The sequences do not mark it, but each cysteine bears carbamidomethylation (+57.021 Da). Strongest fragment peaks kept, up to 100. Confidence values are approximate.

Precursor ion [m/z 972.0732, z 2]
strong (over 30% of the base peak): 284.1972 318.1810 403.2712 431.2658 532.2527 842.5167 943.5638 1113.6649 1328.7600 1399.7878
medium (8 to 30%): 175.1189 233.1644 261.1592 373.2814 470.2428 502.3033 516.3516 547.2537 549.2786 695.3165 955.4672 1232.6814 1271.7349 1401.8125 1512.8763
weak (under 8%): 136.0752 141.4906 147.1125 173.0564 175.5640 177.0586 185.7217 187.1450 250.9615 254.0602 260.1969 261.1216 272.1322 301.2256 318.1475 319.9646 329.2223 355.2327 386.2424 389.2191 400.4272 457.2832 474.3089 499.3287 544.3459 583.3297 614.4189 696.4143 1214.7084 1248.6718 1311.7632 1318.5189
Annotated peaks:
147.11 y1
260.20 y2
373.28 y3
614.42 y5
842.52 y7
943.56 y8
1113.66 y10
1214.71 y11
1271.73 y12
1328.76 y13
1399.79 y14
1512.88 y15
261.16 b2
318.18 b3
431.27 b4
544.35 b5
233.16 a2
403.27 a4
516.35 a5
284.20 internal LGL
355.23 internal LQI
470.24 internal PMLQ
583.33 internal PMLQI
696.41 internal PMLQII
Peptide candidates:
- FLGLIAGGTGITPMLQIIK - very strong
Modified residues: none | Formula: C91H155N21O23S | Precursor mass error: -0.4 ppm | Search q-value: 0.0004 | From protein: NADH-cytochrome b5 reductase (NEMVEDRAFT_v1g167869, A7S8X8)

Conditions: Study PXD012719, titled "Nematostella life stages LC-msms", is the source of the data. Species: Nematostella vectensis. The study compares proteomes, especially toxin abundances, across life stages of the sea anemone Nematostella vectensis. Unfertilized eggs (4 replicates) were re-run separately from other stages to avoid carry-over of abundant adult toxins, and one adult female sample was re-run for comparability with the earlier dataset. Digestion enzyme: trypsin. These spectra were measured on Q Exactive. The peak lists were processed by MaxQuant, which moves fragments of known charge to their 1+ m/z.